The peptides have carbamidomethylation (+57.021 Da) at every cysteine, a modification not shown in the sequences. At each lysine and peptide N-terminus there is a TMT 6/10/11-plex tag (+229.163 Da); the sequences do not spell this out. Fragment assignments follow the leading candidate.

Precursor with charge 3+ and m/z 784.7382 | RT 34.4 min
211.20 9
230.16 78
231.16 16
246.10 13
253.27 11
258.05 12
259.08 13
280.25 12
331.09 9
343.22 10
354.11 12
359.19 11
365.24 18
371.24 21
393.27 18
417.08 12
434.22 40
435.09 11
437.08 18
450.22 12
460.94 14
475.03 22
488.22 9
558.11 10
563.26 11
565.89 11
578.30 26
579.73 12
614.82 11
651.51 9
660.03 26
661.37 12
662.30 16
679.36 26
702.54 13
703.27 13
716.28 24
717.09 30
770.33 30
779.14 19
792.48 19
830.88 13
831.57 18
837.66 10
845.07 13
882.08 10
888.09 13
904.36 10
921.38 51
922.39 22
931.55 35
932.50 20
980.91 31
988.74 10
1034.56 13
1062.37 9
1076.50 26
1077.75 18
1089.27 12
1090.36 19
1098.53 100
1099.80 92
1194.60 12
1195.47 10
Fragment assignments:
ion	m/z
y4	434.22
y5 +E	563.26
y8 +PCT	921.38
y9 +L	1034.56
y10 +C	1194.60
y14^2	837.66
y15^2 +T	888.09
y17^2 +GQ	980.91
b1 +Y	393.27
b2 +G	450.22
b3 +Q	578.30
b4 +T	679.36
b5 +L	792.48
b6^2 +R	475.03
b9^2 +PIC	660.03
b12^2 +LPC	845.07
b15^2 +TEG	988.74
y3-H2O	359.19
y8-NH3	904.36
b4-H2O	661.37
b4-NH3	662.30
b6-NH3	931.55
a1	365.24
y4 iso1	435.09
y8 iso1	922.39
b6-NH3 iso1	932.50
y10 iso1	1195.47
Candidate peptides:
1) YGQTLRPICLPCTEGTTR - very strong, 99%
Modified residues: only the fixed ones; Calculated mass: 2351.1929 Da; Mass error: -0.0 ppm; Matched intensity: 40%; Bonds covered: 13 of 17; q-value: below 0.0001; Precursor neutral mass: 2351.193 Da

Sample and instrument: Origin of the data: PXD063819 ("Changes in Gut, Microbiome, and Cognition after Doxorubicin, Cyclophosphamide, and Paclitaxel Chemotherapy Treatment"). The origin of the sample is Mus musculus. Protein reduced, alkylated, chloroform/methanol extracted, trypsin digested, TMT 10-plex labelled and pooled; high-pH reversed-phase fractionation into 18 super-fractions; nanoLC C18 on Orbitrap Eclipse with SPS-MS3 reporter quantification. Proteins were digested with trypsin. Spectrometer: Orbitrap Eclipse. MS2 resolution: low (0.5 m/z tolerance).